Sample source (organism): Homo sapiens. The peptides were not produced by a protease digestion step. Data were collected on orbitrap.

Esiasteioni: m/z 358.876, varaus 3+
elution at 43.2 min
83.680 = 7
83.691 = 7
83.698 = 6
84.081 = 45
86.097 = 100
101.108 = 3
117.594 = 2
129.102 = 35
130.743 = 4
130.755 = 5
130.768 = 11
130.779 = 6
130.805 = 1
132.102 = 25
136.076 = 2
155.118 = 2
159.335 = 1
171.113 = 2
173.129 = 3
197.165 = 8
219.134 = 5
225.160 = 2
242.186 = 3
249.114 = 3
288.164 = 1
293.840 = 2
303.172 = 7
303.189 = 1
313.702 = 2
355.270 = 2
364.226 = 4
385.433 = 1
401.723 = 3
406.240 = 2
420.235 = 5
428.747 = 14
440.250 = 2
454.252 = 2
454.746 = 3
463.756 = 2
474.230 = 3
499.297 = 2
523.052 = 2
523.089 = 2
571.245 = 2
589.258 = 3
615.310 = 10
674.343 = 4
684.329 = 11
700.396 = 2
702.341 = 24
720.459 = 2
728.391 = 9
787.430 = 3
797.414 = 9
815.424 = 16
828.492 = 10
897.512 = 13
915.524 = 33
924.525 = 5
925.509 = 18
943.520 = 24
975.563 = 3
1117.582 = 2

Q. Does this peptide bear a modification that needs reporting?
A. None to report.

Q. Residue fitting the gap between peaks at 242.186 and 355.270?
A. It works out to 113.084, which fits leucine or isoleucine (L/I) (residue mass 113.084).

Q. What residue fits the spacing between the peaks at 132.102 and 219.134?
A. Observed 87.032, residue mass 87.032, matched to serine (S).

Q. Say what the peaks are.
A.
ion	m/z
imm(K-17)	84.081
imm(L/I)	86.097
a1	101.108
y1	132.102
y2	219.134
b2-17	225.160
b2	242.186
b5^2	313.702
b3	355.270
b6^2	364.226
b7-17^2	420.235
b7^2	428.747
int(RTES)	474.230
y6-18	702.341
y7-18	815.424
a8	915.524
b8-18	925.509
b8	943.520

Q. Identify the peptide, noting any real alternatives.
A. KLIDRTESL, almost certain, 99%